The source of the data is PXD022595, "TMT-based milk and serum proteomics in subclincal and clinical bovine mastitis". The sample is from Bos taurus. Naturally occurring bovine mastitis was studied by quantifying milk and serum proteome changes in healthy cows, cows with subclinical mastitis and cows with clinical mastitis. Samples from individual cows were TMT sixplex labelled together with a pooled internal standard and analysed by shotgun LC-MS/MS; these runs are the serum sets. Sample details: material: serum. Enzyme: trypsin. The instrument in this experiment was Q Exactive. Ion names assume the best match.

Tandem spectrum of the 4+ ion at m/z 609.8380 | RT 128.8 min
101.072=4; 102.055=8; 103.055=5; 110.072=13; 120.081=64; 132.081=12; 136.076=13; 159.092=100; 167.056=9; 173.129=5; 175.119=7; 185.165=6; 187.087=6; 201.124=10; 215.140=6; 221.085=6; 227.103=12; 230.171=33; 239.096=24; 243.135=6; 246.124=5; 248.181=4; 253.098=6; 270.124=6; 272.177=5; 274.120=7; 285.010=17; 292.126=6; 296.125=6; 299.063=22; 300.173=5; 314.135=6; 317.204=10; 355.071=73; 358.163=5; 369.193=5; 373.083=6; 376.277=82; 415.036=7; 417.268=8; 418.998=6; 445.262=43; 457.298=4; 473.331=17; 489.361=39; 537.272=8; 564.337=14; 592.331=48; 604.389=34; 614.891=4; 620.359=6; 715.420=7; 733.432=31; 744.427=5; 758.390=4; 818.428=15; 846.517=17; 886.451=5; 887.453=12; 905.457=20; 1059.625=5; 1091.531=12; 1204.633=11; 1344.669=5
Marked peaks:
| m/z | ion |
|---|---|
| 101.072 | imm Q |
| 102.055 | imm E |
| 120.081 | imm F |
| 159.092 | imm W |
| 173.129 | internal TV-CO |
| 201.124 | internal TV |
| 215.140 | internal IE-CO |
| 227.103 | internal PE |
| 230.171 | intact tag |
| 243.135 | internal IE |
| 246.124 | internal SW-CO |
| 272.177 | internal WL-CO |
| 274.120 | internal SW |
| 296.125 | internal PES-H2O |
| 300.173 | internal WL |
| 314.135 | internal PES |
| 317.204 | b1 |
| 358.163 | internal IED |
| 376.277 | y1 |
| 417.268 | a2 |
| 445.262 | b2 |
| 489.361 | y2 |
| 564.337 | a3 |
| 592.331 | b3 |
| 604.389 | y3 |
| 715.420 | y4-H2O |
| 733.432 | y4 |
| 818.428 | b5 |
| 846.517 | y5 |
| 887.453 | b6-H2O |
| 905.457 | b6 |
| 1091.531 | b7 |
| 1204.633 | b8 |
Putative IDs:
#1 [+229.1629]-SQFPESWLWTVIEDLK[+229.1629] [99%]
Molecular formula: C110[13C]8H176N22[15N]2O31 | Theoretical neutral mass: 2435.3142 Da | Precursor mass error: +3.5 ppm | Intensity explained: 68% | Cleavages seen: 12 of 15 | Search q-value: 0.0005 | Order not shown by the fragments: P4-E5, W9-V11